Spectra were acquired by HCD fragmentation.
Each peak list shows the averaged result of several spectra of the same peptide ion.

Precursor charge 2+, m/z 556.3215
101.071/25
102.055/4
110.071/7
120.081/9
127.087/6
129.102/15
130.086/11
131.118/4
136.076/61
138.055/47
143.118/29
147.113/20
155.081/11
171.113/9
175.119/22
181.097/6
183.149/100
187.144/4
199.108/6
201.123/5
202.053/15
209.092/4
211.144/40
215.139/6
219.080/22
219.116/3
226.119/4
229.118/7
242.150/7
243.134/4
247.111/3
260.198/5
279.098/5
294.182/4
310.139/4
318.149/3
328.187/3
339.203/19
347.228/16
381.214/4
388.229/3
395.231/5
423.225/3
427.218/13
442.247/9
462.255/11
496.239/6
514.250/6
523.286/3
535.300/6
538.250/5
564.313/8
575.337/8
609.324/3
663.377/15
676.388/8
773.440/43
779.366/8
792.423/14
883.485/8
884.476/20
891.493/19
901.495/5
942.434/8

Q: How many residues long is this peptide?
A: The peptide has 10 residues.

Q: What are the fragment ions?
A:
  101.07 immonium Q
  129.10 y1-H2O
  130.09 y1-NH3
  147.11 y1
  183.15 a2
  211.14 b2
  260.20 y2
  339.20 b3
  347.23 y3
  427.22 int(PTLD)
  442.25 y8-H2O²⁺
  462.26 y4
  514.25 int(PTLDS)
  575.34 y5
  676.39 y6
  773.44 y7
  883.49 y8-H2O
  884.48 y8-NH3
  901.50 y8

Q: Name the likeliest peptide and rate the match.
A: PIQPTLDSLK
Match confidence: very strong
Not ruled out: nothing close

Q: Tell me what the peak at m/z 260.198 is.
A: m/z 260.198 represents y2, namely the last 2 residues (LK), charge 1+.

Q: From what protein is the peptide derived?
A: Lysine/arginine/ornithine-binding periplasmic protein (argT, P09551), residues 123 to 132.

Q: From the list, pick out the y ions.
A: y1, y2, y3, y4, y5, y6, y7 and y8.